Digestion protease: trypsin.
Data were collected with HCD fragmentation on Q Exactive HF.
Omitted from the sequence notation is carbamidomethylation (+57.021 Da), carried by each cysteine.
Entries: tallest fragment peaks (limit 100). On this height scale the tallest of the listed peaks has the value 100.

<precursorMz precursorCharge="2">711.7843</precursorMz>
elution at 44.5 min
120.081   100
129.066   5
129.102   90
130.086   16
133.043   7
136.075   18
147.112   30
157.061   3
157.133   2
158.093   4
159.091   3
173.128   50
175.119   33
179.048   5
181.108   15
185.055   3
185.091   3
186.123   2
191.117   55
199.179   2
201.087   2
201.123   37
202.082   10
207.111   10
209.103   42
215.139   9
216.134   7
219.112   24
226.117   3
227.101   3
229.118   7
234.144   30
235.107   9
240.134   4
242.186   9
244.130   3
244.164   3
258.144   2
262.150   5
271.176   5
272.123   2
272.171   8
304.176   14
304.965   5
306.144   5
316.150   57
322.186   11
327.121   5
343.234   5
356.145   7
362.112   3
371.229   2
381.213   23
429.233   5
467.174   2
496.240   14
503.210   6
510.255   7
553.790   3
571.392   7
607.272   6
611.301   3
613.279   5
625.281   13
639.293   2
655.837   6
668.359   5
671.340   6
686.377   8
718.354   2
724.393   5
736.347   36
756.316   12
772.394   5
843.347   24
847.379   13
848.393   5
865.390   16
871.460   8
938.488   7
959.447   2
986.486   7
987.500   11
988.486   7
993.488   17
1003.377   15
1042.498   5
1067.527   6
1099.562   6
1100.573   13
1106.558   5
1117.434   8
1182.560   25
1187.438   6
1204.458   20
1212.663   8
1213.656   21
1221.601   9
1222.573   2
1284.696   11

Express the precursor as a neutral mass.
A neutral mass of 1421.554 Da follows from (m/z − 1.00728) × 2.

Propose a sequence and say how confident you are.
  AFSNCSMEDFSK (0.99)

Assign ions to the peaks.
imm(F) (120.081), y1-H2O (129.102), y1-NH3 (130.086), imm(C(cam)) (133.043), y1 (147.112), a2 (191.117), y2-H2O (216.134), b2 (219.112), y2 (234.144), b3 (306.144), int SNC (362.112), y3 (381.213), y4 (496.240), y5-H2O (607.272), y5 (625.281), y6 (756.316), y7 (843.347), y8 (1003.377), y9 (1117.434), y10-NH3 (1187.438), y10 (1204.458)